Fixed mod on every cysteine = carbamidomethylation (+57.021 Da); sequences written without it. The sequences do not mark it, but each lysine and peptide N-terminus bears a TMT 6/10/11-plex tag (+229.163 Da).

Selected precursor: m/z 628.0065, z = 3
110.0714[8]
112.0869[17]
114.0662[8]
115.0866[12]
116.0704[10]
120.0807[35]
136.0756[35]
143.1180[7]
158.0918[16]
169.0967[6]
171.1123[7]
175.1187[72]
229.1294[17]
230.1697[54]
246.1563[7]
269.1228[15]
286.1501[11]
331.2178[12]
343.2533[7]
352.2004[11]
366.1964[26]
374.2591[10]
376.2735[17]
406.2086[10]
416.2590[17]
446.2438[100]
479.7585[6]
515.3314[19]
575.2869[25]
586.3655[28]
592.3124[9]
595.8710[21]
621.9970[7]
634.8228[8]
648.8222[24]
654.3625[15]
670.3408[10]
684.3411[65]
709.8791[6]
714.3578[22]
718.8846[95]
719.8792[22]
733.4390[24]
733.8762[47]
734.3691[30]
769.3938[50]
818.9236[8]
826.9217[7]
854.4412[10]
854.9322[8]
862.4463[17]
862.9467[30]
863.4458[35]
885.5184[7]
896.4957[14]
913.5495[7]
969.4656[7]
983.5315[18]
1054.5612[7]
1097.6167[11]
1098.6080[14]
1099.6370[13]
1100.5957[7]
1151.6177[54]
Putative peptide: TDERPASYFAVAVAR (almost certain)
Mods: only the fixed ones
Explained intensity: 73%
Cleavages seen: 14 of 14
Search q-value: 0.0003
Observed mass: 1880.998 Da
Order not shown by the fragments: none
Fragment annotation:
446.24: b2
718.88: y13^2
175.12: y1
684.34: b10^2
1151.62: y11
230.17: cleaved tag
769.39: b12^2
733.88: b11^2
120.08: Imm-F
136.08: Imm-Y
586.37: y6
366.20: b4^2
575.29: b3
733.44: y7
648.82: b9^2
714.36: b4-NH3
515.33: y5
983.53: y9
112.09: Imm-R-NH3
229.13: y2-NH3
416.26: y4
158.09: y1-NH3
654.36: y12^2
896.50: y8
331.22: b1
286.15: internal ER
854.44: b14^2
406.21: b5-NH3^2
818.92: b13^2
171.11: internal AV
1054.56: y10
622.00: precursor-H2O^3
143.12: internal AV-CO
246.16: y2
709.88: y13-H2O^2
169.10: internal PA

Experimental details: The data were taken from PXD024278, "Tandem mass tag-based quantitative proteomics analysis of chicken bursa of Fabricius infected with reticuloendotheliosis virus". Sample origin: Gallus gallus. Experimental condition: strain: specific-pathogen-free chicken; material: bursa of Fabricius; fraction: 5. The digestion used trypsin. Instrument used: Q Exactive Plus. Fragmentation used: HCD.